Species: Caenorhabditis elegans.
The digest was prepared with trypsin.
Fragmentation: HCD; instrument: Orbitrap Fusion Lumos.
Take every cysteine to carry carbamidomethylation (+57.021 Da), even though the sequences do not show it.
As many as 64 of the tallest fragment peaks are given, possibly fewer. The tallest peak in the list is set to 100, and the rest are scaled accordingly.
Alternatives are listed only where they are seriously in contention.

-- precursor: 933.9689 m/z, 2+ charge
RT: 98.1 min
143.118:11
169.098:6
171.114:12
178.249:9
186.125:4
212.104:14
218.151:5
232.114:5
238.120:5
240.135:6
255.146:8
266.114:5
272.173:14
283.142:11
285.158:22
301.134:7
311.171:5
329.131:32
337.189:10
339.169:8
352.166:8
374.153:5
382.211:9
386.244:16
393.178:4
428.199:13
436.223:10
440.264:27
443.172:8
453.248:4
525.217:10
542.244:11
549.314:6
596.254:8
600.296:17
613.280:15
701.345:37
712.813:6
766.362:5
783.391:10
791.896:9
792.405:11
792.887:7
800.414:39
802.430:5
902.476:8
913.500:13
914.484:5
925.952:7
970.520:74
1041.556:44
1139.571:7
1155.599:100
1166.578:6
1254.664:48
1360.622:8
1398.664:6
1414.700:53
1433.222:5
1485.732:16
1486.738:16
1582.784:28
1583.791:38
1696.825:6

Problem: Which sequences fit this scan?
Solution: AVNPACVNAGLVTCPAPR, probability 0.99

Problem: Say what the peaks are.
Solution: 143.118 [a2] | 169.098 [internal-PA] | 171.114 [b2] | 212.104 [internal-NP] | 255.146 [y2-NH3] | 272.173 [y2] | 283.142 [internal-NPA] | 285.158 [b3] | 311.171 [internal-VNP] | 329.131 [internal-PAC] | 374.153 [internal-CVN] | 382.211 [b4] | 428.199 [internal-PACV] | 436.223 [b5-NH3] | 440.264 [y4] | 443.172 [internal-NPAC] | 453.248 [b5] | 542.244 [internal-PACVN] | 596.254 [b6-NH3] | 600.296 [y5] | 613.280 [b6] | 701.345 [y6] | 783.391 [y7-NH3] | 791.896 [y15++] | 800.414 [y7] | 913.500 [y8] | 970.520 [y9] | 1041.556 [y10] | 1155.599 [y11] | 1254.664 [y12] | 1414.700 [y13] | 1485.732 [y14] | 1486.738 [y14 isotope] | 1582.784 [y15] | 1583.791 [y15 isotope] | 1696.825 [y16]

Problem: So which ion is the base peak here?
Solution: Ion: y11. m/z: 1155.599. Corresponds to the last 11 residues (NAGLVTCPAPR), charge 1+.

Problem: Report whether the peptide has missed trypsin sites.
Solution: No site was missed.

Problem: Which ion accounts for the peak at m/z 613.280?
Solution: m/z: 613.280 | Ion: b6 | Description: the first 6 residues (AVNPAC), charge 1+